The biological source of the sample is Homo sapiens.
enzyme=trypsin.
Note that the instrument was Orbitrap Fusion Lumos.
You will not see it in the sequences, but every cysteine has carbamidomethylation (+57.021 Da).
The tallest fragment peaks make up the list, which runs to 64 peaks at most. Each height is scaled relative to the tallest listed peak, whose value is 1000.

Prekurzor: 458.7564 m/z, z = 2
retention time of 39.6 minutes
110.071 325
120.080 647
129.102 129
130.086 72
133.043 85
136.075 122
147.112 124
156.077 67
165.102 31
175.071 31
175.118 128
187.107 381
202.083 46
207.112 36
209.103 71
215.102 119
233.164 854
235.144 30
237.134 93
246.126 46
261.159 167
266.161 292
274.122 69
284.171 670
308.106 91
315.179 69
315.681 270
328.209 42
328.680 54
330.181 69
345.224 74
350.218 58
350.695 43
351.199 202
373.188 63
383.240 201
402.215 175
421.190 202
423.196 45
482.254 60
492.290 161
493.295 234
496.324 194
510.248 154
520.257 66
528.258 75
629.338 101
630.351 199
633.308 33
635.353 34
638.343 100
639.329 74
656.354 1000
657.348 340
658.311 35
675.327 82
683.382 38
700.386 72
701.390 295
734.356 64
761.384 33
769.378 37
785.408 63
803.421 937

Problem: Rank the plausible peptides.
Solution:
#1 IFCLVHK [very high]

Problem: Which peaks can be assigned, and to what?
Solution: 110.071 (Imm-H), 120.080 (Imm-F), 129.102 (y1-H2O), 130.086 (y1-NH3), 133.043 (Imm-C(cam)), 147.112 (y1), 233.164 (a2), 237.134 (VH internal), 246.126 (CL-CO internal), 261.159 (b2), 266.161 (y2-H2O), 274.122 (CL internal), 284.171 (y2), 308.106 (FC internal), 328.680 (y5²⁺), 350.218 (LVH internal), 373.188 (CLV internal), 383.240 (y3), 402.215 (y6²⁺), 421.190 (b3), 496.324 (y4), 510.248 (CLVH internal), 520.257 (FCLV internal), 639.329 (y5-NH3), 656.354 (y5), 803.421 (y6)
Another precursor seems to contribute: DVAHFGIR (2+), giving 175.118 (y1), 215.102 (b2), 345.224 (y3), 423.196 (b4), 492.290 (y4), 700.386 (y6)